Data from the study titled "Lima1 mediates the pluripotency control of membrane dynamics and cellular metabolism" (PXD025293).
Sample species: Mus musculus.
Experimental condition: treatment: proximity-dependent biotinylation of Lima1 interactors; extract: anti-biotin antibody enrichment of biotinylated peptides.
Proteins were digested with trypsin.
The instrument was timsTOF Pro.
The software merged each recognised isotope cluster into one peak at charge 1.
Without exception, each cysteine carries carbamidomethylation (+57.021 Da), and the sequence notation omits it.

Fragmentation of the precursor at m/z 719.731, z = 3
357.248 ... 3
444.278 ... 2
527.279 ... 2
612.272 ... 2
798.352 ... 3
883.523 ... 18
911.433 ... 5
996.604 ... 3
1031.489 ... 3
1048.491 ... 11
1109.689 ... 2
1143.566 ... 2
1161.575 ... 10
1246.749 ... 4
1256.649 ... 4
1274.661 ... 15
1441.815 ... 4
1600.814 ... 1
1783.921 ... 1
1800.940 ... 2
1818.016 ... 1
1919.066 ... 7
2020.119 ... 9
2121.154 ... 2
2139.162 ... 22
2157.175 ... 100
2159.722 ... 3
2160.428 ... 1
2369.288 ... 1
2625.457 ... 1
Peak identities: 357.248: y3; 444.278: y4; 883.523: y8; 996.604: y9; 1109.689: y10; 1246.749: y11; 1818.016: y16; 1919.066: y17; 2020.119: y18; 612.272: b6; 798.352: b7; 911.433: b8; 1048.491: b9; 1161.575: b10; 1274.661: b11; 1600.814: b14; 1800.940: b16; 1143.566: b10-H2O; 1256.649: b11-H2O; 1783.921: b16-NH3; 2157.175: p; 527.279: int(PQTLS)
Possible peptides:
1. HTTASNWLHLIPQTLSPLK | 0.99
Modified residues: none
Chemical formula: C99H157N27O27
Theoretical neutral mass: 2156.1742 Da
Share of listed intensity explained: 85%
Cleavages seen: 12 of 18
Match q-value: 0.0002
Protein match: Cytoplasmic dynein 1 heavy chain 1 (Dync1h1, Q9JHU4)
Residues: 4379-4397
Organism: Mus musculus
Observed mass: 2156.171 Da
Residues the ladder does not order: A4-N6, P12-T14, P17-K19